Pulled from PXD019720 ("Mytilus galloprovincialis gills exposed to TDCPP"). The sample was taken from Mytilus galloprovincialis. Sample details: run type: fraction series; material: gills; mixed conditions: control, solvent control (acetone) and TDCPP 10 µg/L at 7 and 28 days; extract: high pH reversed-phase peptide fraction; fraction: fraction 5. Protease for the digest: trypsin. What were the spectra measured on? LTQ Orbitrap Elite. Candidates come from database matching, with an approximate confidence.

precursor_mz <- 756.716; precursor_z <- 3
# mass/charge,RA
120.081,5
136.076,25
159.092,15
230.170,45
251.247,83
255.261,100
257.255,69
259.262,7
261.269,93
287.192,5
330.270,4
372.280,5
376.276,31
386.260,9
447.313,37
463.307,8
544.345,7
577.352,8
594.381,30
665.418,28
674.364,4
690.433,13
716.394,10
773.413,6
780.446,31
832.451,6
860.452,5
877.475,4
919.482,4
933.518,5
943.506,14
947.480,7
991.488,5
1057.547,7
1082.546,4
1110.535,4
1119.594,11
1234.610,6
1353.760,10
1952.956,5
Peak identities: 376.276: y1 +K(tmt), 447.313: y2 +A, 594.381: y3 +F, 665.418: y4 +A, 780.446: y5 +D, 943.506: y6 +Y, 1057.547: y7 +N, 544.345: b2 +WK(tmt), 716.394: b4 +GD, 773.413: b5 +G, 860.452: b6 +S, 947.480: b7 +S, 1110.535: b8 +Y, 577.352: y3-NH3, 832.451: a6, 919.482: a7, 1082.546: a8, 120.081: Imm-F, 136.076: Imm-Y, 159.092: Imm-W, 230.170: tag ion
Possible peptides:
1. WK(tmt)GDGSSYTNYDAFAK(tmt), 0.99
Formula: C98[13C]8H152N22[15N]2O31 | Matched intensity: 42% | Bond coverage: 13 of 15 | Organism: Mytilus galloprovincialis | Precursor neutral mass: 2267.126 Da | Order not fixed by the main ion series: W1-K2, G3-D4